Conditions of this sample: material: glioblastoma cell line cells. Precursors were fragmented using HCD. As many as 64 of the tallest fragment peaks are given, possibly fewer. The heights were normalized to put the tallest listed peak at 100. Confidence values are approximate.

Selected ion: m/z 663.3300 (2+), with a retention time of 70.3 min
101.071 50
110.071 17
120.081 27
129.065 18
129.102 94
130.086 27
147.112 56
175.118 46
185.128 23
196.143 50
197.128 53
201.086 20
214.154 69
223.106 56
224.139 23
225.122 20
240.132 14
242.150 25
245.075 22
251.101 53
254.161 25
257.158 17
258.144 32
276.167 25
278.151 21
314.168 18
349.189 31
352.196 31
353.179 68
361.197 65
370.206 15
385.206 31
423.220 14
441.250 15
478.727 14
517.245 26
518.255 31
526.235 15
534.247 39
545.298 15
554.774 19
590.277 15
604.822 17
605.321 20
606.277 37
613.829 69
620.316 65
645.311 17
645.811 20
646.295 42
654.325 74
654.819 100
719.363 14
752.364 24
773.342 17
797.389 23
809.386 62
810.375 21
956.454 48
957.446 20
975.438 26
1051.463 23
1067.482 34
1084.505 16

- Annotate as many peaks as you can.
  a1 101.071, H immonium 110.071, F immonium 120.081, y1-H2O 129.102, y1-NH3 130.086, y1 147.112, a2 214.154, b2-H2O 224.139, b2-NH3 225.122, b2 242.150, y2-H2O 257.158, y2-NH3 258.144, b3-H2O 352.196, b3-NH3 353.179, b3 370.206, y8^2 478.727, b9-H2O^2 517.245, y4 518.255, y9-NH3^2 534.247, b10^2 590.277, parent-H2O^2 654.325, parent-NH3^2 654.819, y6 752.364, y7 809.386, y8 956.454, y9-NH3 1067.482, y9 1084.505

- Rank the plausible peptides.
  * QIQFGPHNEQK (confidence 99%)

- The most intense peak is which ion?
  m/z 654.819 represents parent-NH3^2, namely the whole peptide after loss of ammonia.

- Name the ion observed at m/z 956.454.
  The peak at m/z 956.454 comes from y8, that is, the last 8 residues (FGPHNEQK), charge 1+.

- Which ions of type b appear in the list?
  b2, b3 and b10.

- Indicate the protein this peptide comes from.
  Talin-1 (TLN1, Q9Y490), residues 244 to 254.